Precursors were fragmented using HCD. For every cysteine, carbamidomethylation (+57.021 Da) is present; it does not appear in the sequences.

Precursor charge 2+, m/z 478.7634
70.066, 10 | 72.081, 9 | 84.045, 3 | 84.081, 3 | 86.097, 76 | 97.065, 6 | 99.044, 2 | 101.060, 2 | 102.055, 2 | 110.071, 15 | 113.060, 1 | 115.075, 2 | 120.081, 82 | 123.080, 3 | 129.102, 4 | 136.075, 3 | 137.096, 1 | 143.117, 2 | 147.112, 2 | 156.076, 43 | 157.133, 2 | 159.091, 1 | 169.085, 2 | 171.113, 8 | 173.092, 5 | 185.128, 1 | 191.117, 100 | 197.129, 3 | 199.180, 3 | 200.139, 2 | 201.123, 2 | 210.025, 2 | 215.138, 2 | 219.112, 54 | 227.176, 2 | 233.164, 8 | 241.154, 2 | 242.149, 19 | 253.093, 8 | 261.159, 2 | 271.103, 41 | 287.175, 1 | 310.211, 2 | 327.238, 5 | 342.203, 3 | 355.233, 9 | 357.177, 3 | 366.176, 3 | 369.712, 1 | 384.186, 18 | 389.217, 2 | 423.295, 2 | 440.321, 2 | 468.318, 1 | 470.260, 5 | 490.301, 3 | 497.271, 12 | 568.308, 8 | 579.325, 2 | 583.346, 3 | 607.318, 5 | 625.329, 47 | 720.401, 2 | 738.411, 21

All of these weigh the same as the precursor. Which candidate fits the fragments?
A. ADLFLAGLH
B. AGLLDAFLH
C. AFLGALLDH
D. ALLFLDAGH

Final answer: C, AFLGALLDH.

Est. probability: 99%
Peak assignments: immonium L/I at 86.097; immonium H at 110.071; immonium F at 120.081; int(LG-28) at 143.117; y1 at 156.076; int(AL-28) at 157.133; int(LG) at 171.113; int(AL) at 185.128; a2 at 191.117; int(LL-28) at 199.180; b2 at 219.112; int(LL) at 227.176; int(FL-28) at 233.164; int(LGA) at 242.149; y2-18 at 253.093; int(FL) at 261.159; y2 at 271.103; int(LLD) at 342.203; int(LGAL) at 355.233; y3-18 at 366.176; y7^2 at 369.712; y3 at 384.186; b4 at 389.217; y4 at 497.271; y5 at 568.308; y6-18 at 607.318; y6 at 625.329; y7-18 at 720.401; y7 at 738.411